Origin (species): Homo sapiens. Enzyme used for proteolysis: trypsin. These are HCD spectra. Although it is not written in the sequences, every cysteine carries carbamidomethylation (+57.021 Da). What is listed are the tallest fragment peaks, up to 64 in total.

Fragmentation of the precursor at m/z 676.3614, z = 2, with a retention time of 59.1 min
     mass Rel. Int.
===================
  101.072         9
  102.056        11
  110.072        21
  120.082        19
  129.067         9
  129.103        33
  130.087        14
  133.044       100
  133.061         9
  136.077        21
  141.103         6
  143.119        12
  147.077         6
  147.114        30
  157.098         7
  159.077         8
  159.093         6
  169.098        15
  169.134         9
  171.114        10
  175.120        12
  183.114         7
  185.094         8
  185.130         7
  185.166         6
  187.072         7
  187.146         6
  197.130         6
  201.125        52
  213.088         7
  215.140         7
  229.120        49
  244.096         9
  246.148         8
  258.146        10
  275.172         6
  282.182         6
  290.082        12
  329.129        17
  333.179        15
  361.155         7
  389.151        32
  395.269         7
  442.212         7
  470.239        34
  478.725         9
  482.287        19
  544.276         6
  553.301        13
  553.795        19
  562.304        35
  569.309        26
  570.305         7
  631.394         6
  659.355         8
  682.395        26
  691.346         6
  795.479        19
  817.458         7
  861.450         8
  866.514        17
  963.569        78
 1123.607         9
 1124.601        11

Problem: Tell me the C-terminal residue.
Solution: The residue is lysine (K).

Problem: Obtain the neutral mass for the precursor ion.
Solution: The neutral mass is 1350.708 Da, from (m/z − 1.00728) × 2.

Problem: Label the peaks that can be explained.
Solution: 147.114 (y1 +K), 333.179 (y3 +GE), 470.239 (y4 +H), 569.309 (y5 +V), 682.395 (y6 +I), 795.479 (y7 +L), 866.514 (y8 +A), 963.569 (y9 +P), 482.287 (y9^2), 1123.607 (y10 +C), 562.304 (y10^2), 229.120 (b2 +VQ[Deamidated]), 389.151 (b3 +C), 129.103 (y1-H2O), 130.087 (y1-NH3), 258.146 (y2-H2O), 553.301 (y10-H2O^2), 553.795 (y10-NH3^2), 201.125 (a2), 361.155 (a3), 141.103 (internal PA-CO), 159.077 (internal GE-CO), 169.098 (internal PA), 185.130 (internal AL), 187.072 (internal GE), 282.182 (internal PAL), 290.082 (internal Q[Deamidated]C), 329.129 (internal CPA), 395.269 (internal PALI), 442.212 (internal CPAL), 631.394 (internal PALIVH), 102.056 (immonium E), 110.072 (immonium H), 133.044 (immonium C(cam)), 1124.601 (y10 isotope)

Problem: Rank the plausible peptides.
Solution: VQ[Deamidated]CPALIVHGEK [very high, 99%]

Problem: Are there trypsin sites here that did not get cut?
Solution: Count: 0.

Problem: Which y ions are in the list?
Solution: y1, y3, y4, y5, y6, y7, y8, y9 and y10.

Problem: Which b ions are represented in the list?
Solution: b2 and b3.

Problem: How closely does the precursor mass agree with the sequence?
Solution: The calculated m/z is 676.3556, so the error is +8.6 ppm.